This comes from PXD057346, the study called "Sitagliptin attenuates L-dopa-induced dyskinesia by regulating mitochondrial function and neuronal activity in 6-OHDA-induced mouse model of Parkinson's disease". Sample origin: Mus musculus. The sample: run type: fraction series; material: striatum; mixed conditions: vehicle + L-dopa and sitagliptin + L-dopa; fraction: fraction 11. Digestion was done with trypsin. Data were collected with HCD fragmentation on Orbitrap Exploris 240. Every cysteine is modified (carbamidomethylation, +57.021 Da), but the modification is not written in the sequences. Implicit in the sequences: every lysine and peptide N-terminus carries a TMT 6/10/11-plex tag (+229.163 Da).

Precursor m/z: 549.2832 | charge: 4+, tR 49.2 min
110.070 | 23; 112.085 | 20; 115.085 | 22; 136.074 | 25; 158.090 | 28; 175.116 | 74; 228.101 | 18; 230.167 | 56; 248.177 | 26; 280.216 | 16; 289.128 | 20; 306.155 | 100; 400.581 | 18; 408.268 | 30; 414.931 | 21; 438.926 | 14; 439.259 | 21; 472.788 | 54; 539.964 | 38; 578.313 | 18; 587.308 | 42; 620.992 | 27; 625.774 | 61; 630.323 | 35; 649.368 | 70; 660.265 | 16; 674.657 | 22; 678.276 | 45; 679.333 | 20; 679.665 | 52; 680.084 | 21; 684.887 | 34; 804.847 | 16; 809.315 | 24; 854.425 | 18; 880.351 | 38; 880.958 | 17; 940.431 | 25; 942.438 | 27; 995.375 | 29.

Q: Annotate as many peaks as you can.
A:
175.116  y1
306.155  y2
678.276  y5
809.315  y6
880.351  y7
995.375  y8
625.774  y10 2+
408.268  b3 2+
472.788  b4 2+
400.581  b6 3+
438.926  b7 3+
587.308  b11 3+
630.323  b12 3+
158.090  y1-NH3
289.128  y2-NH3
660.265  y5-H2O
649.368  b7-NH3 2+
684.887  b8-NH3 2+
112.085  immonium R-NH3
230.167  whole tag
439.259  b7 3+ iso1

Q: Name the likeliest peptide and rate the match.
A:
  KVEEVRDAMENEMR [0.99]